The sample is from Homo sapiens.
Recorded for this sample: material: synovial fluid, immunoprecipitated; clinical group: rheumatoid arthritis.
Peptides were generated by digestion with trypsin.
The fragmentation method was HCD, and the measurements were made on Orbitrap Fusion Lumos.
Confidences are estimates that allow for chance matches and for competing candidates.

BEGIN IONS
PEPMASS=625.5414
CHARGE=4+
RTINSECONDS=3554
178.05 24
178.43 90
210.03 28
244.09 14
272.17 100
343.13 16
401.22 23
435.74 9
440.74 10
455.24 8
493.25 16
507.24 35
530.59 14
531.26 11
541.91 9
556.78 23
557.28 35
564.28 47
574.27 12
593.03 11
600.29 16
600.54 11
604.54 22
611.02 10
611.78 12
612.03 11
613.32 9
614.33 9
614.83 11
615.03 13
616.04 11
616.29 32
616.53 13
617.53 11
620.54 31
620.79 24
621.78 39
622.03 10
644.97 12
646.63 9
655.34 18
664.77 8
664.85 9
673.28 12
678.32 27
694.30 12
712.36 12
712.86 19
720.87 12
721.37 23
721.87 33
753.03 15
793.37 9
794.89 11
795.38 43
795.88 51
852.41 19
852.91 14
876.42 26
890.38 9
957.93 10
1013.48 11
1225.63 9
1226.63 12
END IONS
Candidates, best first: no confident match